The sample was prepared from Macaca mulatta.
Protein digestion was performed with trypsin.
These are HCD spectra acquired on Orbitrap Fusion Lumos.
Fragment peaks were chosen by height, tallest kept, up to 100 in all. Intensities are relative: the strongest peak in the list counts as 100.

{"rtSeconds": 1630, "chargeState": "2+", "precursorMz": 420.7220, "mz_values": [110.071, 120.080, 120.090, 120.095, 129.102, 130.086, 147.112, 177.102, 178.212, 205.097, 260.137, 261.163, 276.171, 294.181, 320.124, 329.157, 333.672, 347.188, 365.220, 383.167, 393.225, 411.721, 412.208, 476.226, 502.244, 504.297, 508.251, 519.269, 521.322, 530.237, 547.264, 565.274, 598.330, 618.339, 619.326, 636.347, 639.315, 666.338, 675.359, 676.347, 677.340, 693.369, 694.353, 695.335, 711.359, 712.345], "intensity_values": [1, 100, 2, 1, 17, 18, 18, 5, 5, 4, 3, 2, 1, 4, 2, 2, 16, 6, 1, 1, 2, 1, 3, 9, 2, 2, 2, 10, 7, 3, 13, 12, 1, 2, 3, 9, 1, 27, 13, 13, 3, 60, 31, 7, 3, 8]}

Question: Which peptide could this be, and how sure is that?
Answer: FGDRAFK [firm]

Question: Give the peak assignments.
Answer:
| m/z | ion |
|---|---|
| 120.08 | immonium F |
| 129.10 | y1-H2O |
| 130.09 | y1-NH3 |
| 147.11 | y1 |
| 177.10 | a2 |
| 205.10 | b2 |
| 261.16 | y4²⁺ |
| 276.17 | y2-H2O |
| 294.18 | y2 |
| 320.12 | b3 |
| 329.16 | int GDR |
| 347.19 | y6²⁺ |
| 365.22 | y3 |
| 411.72 | precursor-H2O²⁺ |
| 412.21 | precursor-NH3²⁺ |
| 476.23 | b4 |
| 504.30 | y4-NH3 |
| 519.27 | a5 |
| 521.32 | y4 |
| 530.24 | b5-NH3 |
| 547.26 | b5 |
| 618.34 | y5-H2O |
| 619.33 | y5-NH3 |
| 636.35 | y5 |
| 675.36 | y6-H2O |
| 676.35 | y6-NH3 |
| 693.37 | y6 |

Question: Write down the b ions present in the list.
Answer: b2, b3, b4 and b5.

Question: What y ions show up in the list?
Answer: y1, y2, y3, y4, y5 and y6.